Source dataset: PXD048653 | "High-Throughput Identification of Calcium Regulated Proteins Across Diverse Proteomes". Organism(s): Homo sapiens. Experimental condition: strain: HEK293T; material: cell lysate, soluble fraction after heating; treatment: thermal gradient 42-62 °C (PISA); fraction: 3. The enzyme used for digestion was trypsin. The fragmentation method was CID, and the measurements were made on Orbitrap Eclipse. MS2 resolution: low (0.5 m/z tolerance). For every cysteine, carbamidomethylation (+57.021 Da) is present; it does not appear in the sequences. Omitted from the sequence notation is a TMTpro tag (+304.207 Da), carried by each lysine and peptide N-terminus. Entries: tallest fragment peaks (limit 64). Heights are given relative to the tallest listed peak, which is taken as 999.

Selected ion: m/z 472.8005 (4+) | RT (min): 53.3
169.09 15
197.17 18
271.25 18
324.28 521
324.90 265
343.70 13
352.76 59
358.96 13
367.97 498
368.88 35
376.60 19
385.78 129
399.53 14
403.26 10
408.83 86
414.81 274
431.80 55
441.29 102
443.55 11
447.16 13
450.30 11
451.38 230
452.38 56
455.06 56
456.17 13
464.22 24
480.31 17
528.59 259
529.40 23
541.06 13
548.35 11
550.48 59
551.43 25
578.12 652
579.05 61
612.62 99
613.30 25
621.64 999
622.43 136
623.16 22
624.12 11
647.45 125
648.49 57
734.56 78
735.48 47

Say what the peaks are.
621.64 b6^2, 578.12 b5^2, 324.28 y3^2, 367.97 y4^2, 528.59 b4^2, 451.38 y1, 647.45 y3, 612.62 b6-H2O^2, 734.56 y4, 550.48 y2, 648.49 y3+i, 455.06 b3^2, 452.38 y1+i, 735.48 y4+i, 551.43 y2+i

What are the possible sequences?
1. KGNFVSPVK (prob. 99%)

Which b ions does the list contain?
b3, b4, b5 and b6.

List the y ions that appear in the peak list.
y1, y2, y3 and y4.